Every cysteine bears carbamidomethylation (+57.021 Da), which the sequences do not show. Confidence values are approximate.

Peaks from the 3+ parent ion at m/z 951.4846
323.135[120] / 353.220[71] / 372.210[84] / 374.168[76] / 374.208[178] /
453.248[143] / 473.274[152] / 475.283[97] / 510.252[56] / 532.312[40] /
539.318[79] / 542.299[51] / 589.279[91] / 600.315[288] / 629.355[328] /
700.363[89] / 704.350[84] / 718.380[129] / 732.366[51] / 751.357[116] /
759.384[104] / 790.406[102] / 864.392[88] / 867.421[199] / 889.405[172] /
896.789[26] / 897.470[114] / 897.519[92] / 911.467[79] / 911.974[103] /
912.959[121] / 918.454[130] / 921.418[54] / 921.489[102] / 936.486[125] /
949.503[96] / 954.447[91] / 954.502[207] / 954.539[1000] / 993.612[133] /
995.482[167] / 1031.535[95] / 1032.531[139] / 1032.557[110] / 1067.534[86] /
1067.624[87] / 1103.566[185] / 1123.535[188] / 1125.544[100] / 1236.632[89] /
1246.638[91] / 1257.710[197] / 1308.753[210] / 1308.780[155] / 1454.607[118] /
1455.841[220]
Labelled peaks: 475.283 is y_4, 704.350 is y_6, 867.421 is y_7, 995.482 is y_8, 1123.535 is y_9, 1236.632 is y_10, 911.467 is y_15++, 1032.531 is y_17++, 1103.566 is y_19++, 374.208 is b_3, 473.274 is b_4, 718.380 is b_7, 918.454 is b_9, 1031.535 is b_10, 542.299 is b_5-H2O, 700.363 is b_7-H2O, 453.248 is internal IPNQ, 911.974 is y_15++ M+1
Ranking: {"[+42.0106]-LFAVSSAAEIPNQFVLQQYDNQLSK": "85%"}
Formula: C129H198N32O41
Calculated mass: 2851.4392 Da
Precursor error: -2.5 ppm
Matched intensity: 30%
Cleavages seen: 13 of 24

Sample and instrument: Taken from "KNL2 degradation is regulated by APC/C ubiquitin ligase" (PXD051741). Origin (species): Arabidopsis thaliana. Conditions of this sample: extract: IgG bead affinity purification, in-gel tryptic digest. Peptides were generated by digestion with trypsin. The measurements were made on maXis.